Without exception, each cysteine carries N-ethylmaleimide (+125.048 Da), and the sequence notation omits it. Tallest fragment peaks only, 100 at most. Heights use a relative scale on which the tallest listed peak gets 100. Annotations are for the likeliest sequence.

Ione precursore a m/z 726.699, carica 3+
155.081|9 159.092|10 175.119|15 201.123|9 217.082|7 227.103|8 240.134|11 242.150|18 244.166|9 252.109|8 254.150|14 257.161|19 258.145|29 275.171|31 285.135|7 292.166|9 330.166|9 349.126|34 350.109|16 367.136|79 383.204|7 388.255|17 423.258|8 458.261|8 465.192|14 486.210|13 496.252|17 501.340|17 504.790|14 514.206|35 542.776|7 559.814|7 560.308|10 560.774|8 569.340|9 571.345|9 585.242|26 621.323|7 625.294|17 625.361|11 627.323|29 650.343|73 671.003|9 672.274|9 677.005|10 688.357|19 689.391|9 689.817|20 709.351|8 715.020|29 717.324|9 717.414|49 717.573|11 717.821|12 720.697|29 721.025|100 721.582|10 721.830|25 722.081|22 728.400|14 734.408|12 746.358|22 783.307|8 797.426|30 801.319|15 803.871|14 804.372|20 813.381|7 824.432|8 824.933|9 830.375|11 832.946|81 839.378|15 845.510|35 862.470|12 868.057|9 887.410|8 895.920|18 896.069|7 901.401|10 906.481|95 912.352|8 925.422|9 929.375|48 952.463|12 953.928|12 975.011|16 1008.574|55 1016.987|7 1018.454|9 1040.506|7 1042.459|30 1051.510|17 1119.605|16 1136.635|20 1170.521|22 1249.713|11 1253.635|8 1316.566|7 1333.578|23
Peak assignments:
y2 +QK: 275.17
y3 +L: 388.26
y4 +L: 501.34
y6 +SE: 717.41
y7 +K: 845.51
y7 2+: 423.26
y8 +Y: 1008.57
y8 2+: 504.79
y9 +Q: 1136.64
y10 +L: 1249.71
y10 2+: 625.36
y11 2+ +Q: 689.39
y13 2+ +SE: 797.43
y14 2+ +A: 832.95
y15 2+ +F: 906.48
y16 2+ +H: 975.01
y16 3+: 650.34
y17 3+ +N: 688.36
b3 +DNH: 367.14
b4 +F: 514.21
b5 +A: 585.24
b6 +S: 672.27
b7 +E: 801.32
b8 +Q: 929.38
b8 2+: 465.19
b9 +L: 1042.46
b10 +Q: 1170.52
b11 +Y: 1333.58
b14 2+ +KSE: 839.38
b15 2+ +L: 895.92
b16 2+ +L: 952.46
y2-H2O: 257.16
y2-NH3: 258.15
y9-NH3: 1119.61
y9-H2O 2+: 559.81
y9-NH3 2+: 560.31
y14-NH3 2+: 824.43
b3-H2O: 349.13
b3-NH3: 350.11
b7-H2O: 783.31
b8-NH3: 912.35
b11-NH3: 1316.57
b14-H2O 2+: 830.38
b15-NH3 2+: 887.41
a4: 486.21
precursor-H2O 3+: 720.70
precursor-NH3 3+: 721.03
int. SE: 217.08
int. QL: 242.15
int. NH: 252.11
int. HF: 285.14
int. YK: 292.17
int. SEL: 330.17
int. KSEL: 458.26
y14-NH3 2+ isotope: 824.93
Top hit: DNHFASEQLQYKSELLQK - confident, 99%
Mods: none | Calculated mass: 2177.0753 Da | Share of listed intensity explained: 71% | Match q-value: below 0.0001 | From protein: Karst, isoform E (kst, A8JNJ6) | Protein positions: 3109-3126 | Species: Drosophila melanogaster | Precursor neutral mass: 2177.075 Da | Order not fixed by the main ion series: S13-E14, Q17-K18

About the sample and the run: Sample: Drosophila melanogaster. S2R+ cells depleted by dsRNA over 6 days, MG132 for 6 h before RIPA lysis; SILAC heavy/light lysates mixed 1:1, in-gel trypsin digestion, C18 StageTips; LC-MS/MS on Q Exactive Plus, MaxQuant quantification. The sample: strain: S2R+; material: cells; genotype: control knockdown (lacZ dsRNA). Proteins were cut into peptides with trypsin. Instrument: Q Exactive Plus; fragmentation: HCD.